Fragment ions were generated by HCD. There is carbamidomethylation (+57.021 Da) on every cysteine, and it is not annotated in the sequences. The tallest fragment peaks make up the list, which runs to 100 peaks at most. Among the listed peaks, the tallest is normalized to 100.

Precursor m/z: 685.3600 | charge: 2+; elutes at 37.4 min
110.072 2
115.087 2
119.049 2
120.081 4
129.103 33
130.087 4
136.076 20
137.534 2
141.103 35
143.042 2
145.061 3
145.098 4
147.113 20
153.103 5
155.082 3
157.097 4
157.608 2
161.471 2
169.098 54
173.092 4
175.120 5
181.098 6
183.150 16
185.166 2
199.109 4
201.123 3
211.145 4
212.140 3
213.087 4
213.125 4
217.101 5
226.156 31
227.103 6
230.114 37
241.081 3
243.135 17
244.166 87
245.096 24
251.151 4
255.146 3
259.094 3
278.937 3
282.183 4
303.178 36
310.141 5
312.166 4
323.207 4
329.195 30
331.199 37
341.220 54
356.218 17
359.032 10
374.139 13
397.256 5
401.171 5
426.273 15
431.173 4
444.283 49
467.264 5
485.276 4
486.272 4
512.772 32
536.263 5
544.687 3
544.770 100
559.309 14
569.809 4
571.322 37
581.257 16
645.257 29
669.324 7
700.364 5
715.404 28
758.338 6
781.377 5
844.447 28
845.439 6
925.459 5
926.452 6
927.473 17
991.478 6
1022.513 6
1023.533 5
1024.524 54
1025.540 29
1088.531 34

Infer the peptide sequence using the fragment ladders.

The precursor at m/z 685.3600, charge 2+, has a neutral mass of 1368.705 Da.

y series, read from the C-terminus, starting from water plus a proton (19.018):
y1 147.113: +128.095 = K
y2 244.166: +97.053 = P
y3 331.199: +87.033 = S
y4 444.283: +113.084 = L/I
y5 559.309: +115.026 = D
y? 715.404: +156.095 = perhaps R, or G + V (order unknown)
y? 844.447: +129.043 = E
y? 991.478: +147.031 = M(+15.99)
y? 1088.531: +97.053 = P
Spacing between the final y ion and MH+: 281.18 = unidentified residues

b series read N-terminus first; origin at a proton (1.007):
b2 169.098: +168.091 = perhaps A + P (order unknown)
b3 282.183: +113.085 = L/I

Putting the steps together: [gap 168.091]LPM[+15.9949]E[gap 156.095]DLSPK. This is not a full sequence. L stands for leucine or isoleucine, which have the same mass.

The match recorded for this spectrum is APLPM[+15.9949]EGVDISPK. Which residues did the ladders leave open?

168.091 = AP (calculated 168.090)
156.095 = GV (calculated 156.090)
Calculated mass 1368.696 Da; observed 1368.705 Da.

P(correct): 99%
Identified fragments: y1 +K at 147.113, y2 +P at 244.166, y3 +S at 331.199, y4 +I at 444.283, y5 +D at 559.309, y7 +GV at 715.404, y8 +E at 844.447, y9 +M[+15.9949] at 991.478, y10 +P at 1088.531, y10++ at 544.770, b2 +AP at 169.098, b3 +L at 282.183, y1-H2O at 129.103, y1-NH3 at 130.087, y2-H2O at 226.156, y4-H2O at 426.273, y10-CH4SO++ at 512.772, y10-NH3++ at 536.263, a2 at 141.103, internal GV at 157.097, internal PL-CO at 183.150, internal IS at 201.123, internal PL at 211.145, internal PM[+15.9949]-CO at 217.101, internal PM[+15.9949] at 245.096, internal PM[+15.9949]E at 374.139, internal EGVD at 401.171, internal PM[+15.9949]EGVD at 645.257